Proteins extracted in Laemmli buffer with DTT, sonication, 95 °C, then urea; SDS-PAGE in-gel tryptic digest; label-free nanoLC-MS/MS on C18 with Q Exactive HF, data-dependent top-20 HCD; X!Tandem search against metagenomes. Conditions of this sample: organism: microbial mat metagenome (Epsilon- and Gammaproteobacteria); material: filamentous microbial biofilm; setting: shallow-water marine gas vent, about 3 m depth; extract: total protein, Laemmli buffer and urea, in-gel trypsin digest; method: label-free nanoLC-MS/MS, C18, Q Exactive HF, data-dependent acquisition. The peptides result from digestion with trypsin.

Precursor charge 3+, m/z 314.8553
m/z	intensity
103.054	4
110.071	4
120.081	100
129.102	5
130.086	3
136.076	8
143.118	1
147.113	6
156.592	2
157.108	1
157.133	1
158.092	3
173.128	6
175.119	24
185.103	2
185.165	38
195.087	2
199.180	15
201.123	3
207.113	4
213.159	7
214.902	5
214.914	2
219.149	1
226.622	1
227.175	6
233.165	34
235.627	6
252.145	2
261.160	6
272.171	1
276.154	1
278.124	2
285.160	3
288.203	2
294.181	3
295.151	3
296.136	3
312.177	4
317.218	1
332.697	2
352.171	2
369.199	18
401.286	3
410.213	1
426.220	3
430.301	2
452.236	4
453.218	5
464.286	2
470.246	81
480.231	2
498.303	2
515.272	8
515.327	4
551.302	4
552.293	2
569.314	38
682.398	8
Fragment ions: 110.071 -> Imm-H | 120.081 -> Imm-F | 156.592 -> y2^2+ | 157.108 -> y1-18 | 158.092 -> y1-17 | 173.128 -> internal VT-28 | 175.119 -> y1 | 185.103 -> y3^2+ | 185.165 -> internal LV-28 | 195.087 -> internal GH | 199.180 -> internal IL-28 | 201.123 -> internal VT | 213.159 -> internal LV | 226.622 -> y4-18^2+ | 227.175 -> internal IL | 233.165 -> a2 | 235.627 -> y4^2+ | 261.160 -> b2 | 276.154 -> y5-18^2+ | 278.124 -> internal TGH-18 | 285.160 -> y5^2+ | 295.151 -> y2-17 | 296.136 -> internal TGH | 312.177 -> y2 | 332.697 -> y6-18^2+ | 352.171 -> y3-17 | 369.199 -> y3 | 452.236 -> y4-18 | 453.218 -> y4-17 | 470.246 -> y4 | 551.302 -> y5-18 | 552.293 -> y5-17 | 569.314 -> y5 | 682.398 -> y6
Putative peptide: FILVTGHR
Confidence in the match: 0.99
Modifications: none; Formula: C44H71N13O10; Mass error: -0.7 ppm; Intensity explained: 85%; Backbone bonds with an ion: 6 of 7; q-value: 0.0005; Order not shown by the fragments: F1-I2